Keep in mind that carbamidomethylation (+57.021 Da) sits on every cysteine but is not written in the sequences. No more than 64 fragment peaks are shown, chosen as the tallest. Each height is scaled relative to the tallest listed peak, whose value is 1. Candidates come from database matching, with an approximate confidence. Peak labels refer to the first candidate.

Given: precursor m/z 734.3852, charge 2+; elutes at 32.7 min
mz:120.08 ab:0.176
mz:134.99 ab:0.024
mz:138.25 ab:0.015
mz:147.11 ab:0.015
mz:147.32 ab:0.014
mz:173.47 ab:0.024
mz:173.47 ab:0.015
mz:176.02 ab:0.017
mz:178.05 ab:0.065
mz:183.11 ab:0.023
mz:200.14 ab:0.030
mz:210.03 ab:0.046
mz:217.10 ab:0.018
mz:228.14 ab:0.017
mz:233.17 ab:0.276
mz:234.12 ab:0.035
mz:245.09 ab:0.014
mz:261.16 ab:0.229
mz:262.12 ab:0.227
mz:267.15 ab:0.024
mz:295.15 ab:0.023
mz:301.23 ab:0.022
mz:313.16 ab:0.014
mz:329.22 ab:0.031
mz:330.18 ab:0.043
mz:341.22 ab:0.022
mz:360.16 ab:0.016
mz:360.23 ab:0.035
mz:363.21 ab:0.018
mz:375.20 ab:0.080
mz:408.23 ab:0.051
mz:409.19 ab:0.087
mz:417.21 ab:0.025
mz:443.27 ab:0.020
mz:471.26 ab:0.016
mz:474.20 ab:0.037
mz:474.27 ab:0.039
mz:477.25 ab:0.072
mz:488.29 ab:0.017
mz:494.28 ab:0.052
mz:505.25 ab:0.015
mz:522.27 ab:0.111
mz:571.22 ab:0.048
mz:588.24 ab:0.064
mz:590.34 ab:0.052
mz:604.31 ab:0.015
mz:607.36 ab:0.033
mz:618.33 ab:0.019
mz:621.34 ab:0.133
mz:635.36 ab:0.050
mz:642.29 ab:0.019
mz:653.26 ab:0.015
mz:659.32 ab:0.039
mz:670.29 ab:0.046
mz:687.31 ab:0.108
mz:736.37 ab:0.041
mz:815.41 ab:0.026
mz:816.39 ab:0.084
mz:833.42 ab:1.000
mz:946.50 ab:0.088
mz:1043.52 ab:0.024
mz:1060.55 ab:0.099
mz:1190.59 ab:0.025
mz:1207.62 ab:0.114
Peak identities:
ion	m/z
y1 +K	147.11
y3 +NV	360.23
y4 +N	474.27
y5 +F	621.34
y6 +D	736.37
y7 +P	833.42
y7(2+)	417.21
y8 +I	946.50
y9 +N	1060.55
y10 +F	1207.62
y10(2+)	604.31
b2 +LF	261.16
b3 +F	408.23
b4 +N	522.27
b5 +I	635.36
y7-H2O	815.41
y7-NH3	816.39
y9-NH3	1043.52
y10-NH3	1190.59
b4-NH3	505.25
b5-NH3	618.33
a2	233.17
a4	494.28
a5	607.36
internal NI-CO	200.14
internal NI	228.14
internal FN-CO	234.12
internal FN	262.12
internal FF-CO	267.15
internal FF	295.15
internal PDF	360.16
internal FNI	375.20
internal FFN	409.19
internal PDFN	474.20
internal PDFNN	588.24
internal PDFNNV	687.31
immonium F	120.08
Putative peptide: LFFNIPDFNNVK
Estimated confidence: 99%
Modifications: none
Molecular formula: C71H102N16O18
Error: +0.0 ppm
Matched intensity: 82%
Cleavages seen: 9 of 11
Protein: Putative cytochrome c6 (Soluble cytochrome f, cytochrome c553) (petJ, Q1Q7J0)
Location: 58-69
Species: Kuenenia stuttgartiensis
Order not shown by the fragments: L1-F2, N10-V11

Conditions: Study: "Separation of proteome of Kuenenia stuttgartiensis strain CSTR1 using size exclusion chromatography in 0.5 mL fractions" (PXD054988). Organism of origin: Candidatus Kuenenia stuttgartensis. French press lysis, SEC (Superdex 200, 100 mM ammonium bicarbonate), GAPDH internal standard, DTT/IAA, trypsin digestion, C18 desalting, nano-LC-MS/MS on Orbitrap Fusion, 60 min gradient. Enzymatic digestion was performed using trypsin. The instrument was Orbitrap Fusion, and the fragmentation method was HCD.